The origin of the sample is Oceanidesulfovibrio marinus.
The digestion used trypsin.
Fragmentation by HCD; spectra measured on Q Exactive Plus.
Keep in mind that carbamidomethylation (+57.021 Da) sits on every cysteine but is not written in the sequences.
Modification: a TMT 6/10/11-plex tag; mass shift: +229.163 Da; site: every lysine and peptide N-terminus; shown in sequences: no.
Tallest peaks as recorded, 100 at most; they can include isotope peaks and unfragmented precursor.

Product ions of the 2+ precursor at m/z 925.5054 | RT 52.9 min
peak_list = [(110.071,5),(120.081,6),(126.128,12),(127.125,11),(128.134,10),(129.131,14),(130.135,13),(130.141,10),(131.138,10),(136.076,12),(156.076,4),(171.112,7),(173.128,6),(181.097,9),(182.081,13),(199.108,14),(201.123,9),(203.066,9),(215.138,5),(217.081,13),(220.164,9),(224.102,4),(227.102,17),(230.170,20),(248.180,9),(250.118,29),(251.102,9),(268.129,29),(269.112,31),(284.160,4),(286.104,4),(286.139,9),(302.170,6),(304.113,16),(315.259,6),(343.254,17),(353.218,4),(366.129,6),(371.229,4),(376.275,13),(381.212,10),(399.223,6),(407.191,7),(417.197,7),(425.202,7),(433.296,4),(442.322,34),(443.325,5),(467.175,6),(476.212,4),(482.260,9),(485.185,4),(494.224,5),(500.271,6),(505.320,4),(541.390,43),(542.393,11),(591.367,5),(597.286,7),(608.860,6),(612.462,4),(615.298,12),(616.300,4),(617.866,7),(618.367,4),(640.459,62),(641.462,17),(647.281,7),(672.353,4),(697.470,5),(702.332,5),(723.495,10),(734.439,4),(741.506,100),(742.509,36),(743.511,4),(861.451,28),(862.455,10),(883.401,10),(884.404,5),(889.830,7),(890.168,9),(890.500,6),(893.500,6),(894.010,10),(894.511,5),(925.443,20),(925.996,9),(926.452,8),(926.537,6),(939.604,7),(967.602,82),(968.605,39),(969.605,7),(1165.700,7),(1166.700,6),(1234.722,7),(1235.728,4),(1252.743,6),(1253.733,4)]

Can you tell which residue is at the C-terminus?
Tyrosine (Y)

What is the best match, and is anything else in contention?
LVVVTPEPTSLTDSY
Estimated confidence: 99%
Other possibilities: none in contention

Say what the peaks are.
[(126.128, "reporter"), (127.125, "reporter"), (128.134, "reporter"), (129.131, "reporter"), (130.135, "reporter"), (130.141, "reporter"), (131.138, "reporter"), (136.076, "imm(Y)"), (171.112, "int TP-CO"), (173.128, "int VT-CO"), (181.097, "int TP-H2O"), (182.081, "y1"), (199.108, "int TP"), (201.123, "int VT"), (203.066, "int DS"), (215.138, "int LT"), (217.081, "int TD"), (227.102, "int PE"), (230.170, "cleaved tag"), (251.102, "y2-H2O"), (268.129, "int PTS-H2O"), (269.112, "y2"), (284.160, "int TSL-H2O"), (286.104, "int TDS-H2O"), (286.139, "int PTS"), (302.170, "int TSL"), (304.113, "int TDS"), (315.259, "a1"), (343.254, "b1"), (366.129, "y3-H2O"), (399.223, "int PTSL"), (417.197, "int SLTD"), (425.202, "int TPEP"), (442.322, "b2"), (443.325, "b2 M+1"), (467.175, "y4-H2O"), (485.185, "y4"), (500.271, "int PTSLT"), (541.390, "b3"), (542.393, "b3 M+1"), (612.462, "a4"), (615.298, "int PTSLTD"), (616.300, "int PTSLTD M+1"), (640.459, "b4"), (641.462, "b4 M+1"), (723.495, "b5-H2O"), (741.506, "b5"), (742.509, "b5 M+1"), (743.511, "b5 M+2"), (883.401, "y8"), (884.404, "y8 M+1"), (939.604, "a7"), (967.602, "b7"), (968.605, "b7 M+1"), (969.605, "b7 M+2"), (1165.700, "b9"), (1166.700, "b9 M+1"), (1234.722, "b10-H2O"), (1235.728, "b10-H2O M+1"), (1252.743, "b10")]

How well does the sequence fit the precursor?
Theoretical m/z = 925.5035, thus error = +2.1 ppm.